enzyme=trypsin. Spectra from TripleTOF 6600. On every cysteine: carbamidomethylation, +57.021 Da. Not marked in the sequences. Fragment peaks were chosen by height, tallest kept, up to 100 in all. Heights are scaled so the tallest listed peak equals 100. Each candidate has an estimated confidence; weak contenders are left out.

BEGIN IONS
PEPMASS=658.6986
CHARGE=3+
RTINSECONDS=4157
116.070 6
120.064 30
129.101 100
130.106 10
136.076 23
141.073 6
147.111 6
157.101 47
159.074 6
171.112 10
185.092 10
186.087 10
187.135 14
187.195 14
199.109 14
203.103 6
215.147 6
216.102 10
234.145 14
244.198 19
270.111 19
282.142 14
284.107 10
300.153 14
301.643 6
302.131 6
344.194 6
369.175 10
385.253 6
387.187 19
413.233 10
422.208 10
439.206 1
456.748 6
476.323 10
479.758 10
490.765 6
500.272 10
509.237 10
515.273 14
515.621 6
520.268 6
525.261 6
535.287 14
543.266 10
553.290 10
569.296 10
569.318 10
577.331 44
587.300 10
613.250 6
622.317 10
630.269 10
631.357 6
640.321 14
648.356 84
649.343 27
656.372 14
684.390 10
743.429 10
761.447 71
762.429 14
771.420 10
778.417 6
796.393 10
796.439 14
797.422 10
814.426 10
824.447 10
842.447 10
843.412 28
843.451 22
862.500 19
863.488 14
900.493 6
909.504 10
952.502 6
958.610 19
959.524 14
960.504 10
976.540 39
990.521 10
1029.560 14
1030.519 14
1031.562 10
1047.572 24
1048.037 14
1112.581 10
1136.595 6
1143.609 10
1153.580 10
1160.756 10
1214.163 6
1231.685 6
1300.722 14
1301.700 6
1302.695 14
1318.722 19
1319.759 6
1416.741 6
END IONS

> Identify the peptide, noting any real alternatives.
- GVSPTTISALANTLATELSK	very high

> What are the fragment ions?
- a2, 129.101
- y6, 648.356
- y7, 761.447
- b2, 157.101
- y5, 577.331
- y9, 976.540
- y10, 1047.572
- internal-SPTT, 387.187
- y8, 862.500
- y13, 1318.722
- internal-PT, 199.109
- y2, 234.145
- internal-PTT-H2O, 282.142
- internal-PTT, 300.153
- y10-H2O++, 515.273
- b7, 656.372
- b9-H2O, 796.439
- y8 13C, 863.488
- y9-NH3, 959.524
- y10-H2O, 1029.560
- y10-NH3, 1030.519
- y13-H2O, 1300.722
- a2 13C, 130.106
- internal-PT-CO, 171.112
- internal-SP, 185.092
- internal-AN, 186.087
- internal-NT, 216.102
- y9-H2O++, 479.758
- internal-PTTIS, 500.272
- b6, 543.266
- y7-H2O, 743.429
- b9, 814.426
- y18++, 909.504
- b12, 1112.581
- y11-NH3, 1143.609
- y1, 147.111
- internal-SA, 159.074
- internal-TT, 203.103
- internal-ATE, 302.131
- b6-H2O, 525.261
- y18-H2O++, 900.493
- y12, 1231.685
- y13-NH3, 1301.700

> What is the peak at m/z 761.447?
At m/z 761.447 the ion is y7, which denotes the last 7 residues (LATELSK), charge 1+.

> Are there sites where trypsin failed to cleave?
There are none.

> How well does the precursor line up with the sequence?
That is an error of +3.0 ppm, since the calculated m/z is 658.6966.

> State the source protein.
Chalcone-flavonone isomerase family protein (CHI3_0, A0A438J2L0), residues 236 to 255; the same sequence is also encoded elsewhere (other genes: 3).